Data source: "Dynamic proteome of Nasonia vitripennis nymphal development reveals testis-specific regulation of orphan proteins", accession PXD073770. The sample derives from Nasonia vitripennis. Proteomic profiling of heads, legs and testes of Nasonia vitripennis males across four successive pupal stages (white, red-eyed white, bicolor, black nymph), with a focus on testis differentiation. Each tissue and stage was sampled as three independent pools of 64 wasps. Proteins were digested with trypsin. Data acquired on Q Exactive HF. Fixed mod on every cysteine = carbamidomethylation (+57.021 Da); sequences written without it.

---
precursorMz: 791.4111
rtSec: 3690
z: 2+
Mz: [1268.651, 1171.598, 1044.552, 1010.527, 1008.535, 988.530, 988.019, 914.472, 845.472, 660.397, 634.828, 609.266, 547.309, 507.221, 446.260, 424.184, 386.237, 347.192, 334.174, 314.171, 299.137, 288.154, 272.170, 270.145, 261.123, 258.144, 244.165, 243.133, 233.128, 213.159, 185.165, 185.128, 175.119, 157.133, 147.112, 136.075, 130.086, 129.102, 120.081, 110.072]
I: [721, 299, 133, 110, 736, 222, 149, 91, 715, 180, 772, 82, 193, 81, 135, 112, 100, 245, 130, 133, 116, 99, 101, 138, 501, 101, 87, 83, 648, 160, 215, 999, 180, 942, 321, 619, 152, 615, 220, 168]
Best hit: ALEPYYGQLTVAEK - 99%
Modifications: none; Formula: C73H112N16O23; Calculated monoisotopic mass: 1580.8086 Da; Matched intensity: 79%; Backbone bonds with an ion: 10 of 13; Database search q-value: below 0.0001; Observed mass: 1580.808 Da; Order taken from the database: A1-L2, G7-Q8, A12-E13
Peak annotations: 129.102 = y(1)-18, 130.086 = y(1)-17, 136.075 = imm Y, 147.112 = y(1), 157.133 = a(2), 185.128 = b(2), 233.128 = PY-28 internal, 243.133 = LE internal, 258.144 = y(2)-18, 261.123 = PY internal, 314.171 = b(3), 347.192 = y(3), 424.184 = PYY internal, 446.260 = y(4), 547.309 = y(5), 609.266 = PYYGQ internal, 634.828 = y(11)^2+, 660.397 = y(6), 845.472 = y(8), 1008.535 = y(9), 1171.598 = y(10), 1268.651 = y(11)